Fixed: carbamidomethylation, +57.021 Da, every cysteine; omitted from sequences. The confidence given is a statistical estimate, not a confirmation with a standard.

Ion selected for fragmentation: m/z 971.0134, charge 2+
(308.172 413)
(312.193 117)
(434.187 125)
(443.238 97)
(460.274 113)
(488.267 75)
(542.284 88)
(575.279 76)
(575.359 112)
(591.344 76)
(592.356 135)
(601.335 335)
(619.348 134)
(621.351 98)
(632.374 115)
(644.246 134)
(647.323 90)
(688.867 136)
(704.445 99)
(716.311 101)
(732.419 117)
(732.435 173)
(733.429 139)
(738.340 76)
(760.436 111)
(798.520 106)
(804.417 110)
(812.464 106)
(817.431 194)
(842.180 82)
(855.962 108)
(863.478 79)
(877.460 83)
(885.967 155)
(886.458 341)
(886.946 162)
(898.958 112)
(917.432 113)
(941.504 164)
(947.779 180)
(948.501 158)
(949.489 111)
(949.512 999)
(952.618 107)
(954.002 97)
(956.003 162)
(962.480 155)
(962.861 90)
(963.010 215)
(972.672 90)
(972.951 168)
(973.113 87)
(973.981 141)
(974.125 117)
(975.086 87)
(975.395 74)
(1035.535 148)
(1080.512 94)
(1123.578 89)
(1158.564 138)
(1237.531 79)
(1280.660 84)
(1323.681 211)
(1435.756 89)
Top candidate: GIHPTIISESFQK[Carbamyl]ALEK
Posterior probability: 85%
Alternatives: none of these - 15%
Calculated mass: 1940.0367 Da; Matched intensity: 25%; Cleavages seen: 8 of 16; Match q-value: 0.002; Neutral mass: 1940.012 Da; Order not fixed by the main ion series: G1-I2, P4-T5, S8-E9, F11-K13, A14-K17
What each peak is: y4 = 460.274, y12 = 1435.756, y14^2 = 817.431, y15^2 = 885.967, b3 = 308.172, b6 = 619.348, b7 = 732.435, b9 = 948.501, b10 = 1035.535, y4-NH3 = 443.238, y15-NH3^2 = 877.460, b5-H2O = 488.267, b6-H2O = 601.335, b12-NH3^2 = 647.323

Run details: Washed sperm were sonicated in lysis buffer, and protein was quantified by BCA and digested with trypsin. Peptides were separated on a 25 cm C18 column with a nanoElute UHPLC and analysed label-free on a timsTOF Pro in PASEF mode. Experimental condition: organism: Macaca fascicularis; material: sperm. The peptides result from digestion with trypsin. Data were collected on timsTOF Pro.